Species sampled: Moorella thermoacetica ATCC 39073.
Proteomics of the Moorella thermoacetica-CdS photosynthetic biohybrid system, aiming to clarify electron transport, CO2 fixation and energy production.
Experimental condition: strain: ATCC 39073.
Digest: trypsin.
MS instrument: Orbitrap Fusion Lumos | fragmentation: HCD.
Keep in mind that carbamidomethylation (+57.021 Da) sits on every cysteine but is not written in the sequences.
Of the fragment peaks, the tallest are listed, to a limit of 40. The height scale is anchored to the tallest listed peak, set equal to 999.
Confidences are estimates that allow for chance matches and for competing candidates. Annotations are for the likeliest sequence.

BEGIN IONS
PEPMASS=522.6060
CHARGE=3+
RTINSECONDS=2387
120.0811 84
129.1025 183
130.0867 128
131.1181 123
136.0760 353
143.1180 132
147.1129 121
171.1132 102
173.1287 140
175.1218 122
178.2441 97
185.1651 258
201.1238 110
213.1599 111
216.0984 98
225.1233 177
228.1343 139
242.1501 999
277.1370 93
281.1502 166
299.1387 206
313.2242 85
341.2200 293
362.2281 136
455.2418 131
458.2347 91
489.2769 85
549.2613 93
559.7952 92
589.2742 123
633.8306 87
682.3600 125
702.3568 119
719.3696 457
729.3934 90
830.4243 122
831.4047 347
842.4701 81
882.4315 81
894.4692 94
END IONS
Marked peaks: 175.1218 is y1, 894.4692 is y7, 633.8306 is y10^2, 682.3600 is y11^2, 455.2418 is y11^3, 559.7952 is y9-17^2, 120.0811 is Imm-F
Candidates:
1. TTPMQIAFHHVQR, probability 90%
Mods: none
Formula: C69H108N22O18S
Precursor mass error: +1.9 ppm
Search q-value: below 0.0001
Neutral mass: 1564.796 Da
Residues the ladder does not order: M4-I6, A7-Q12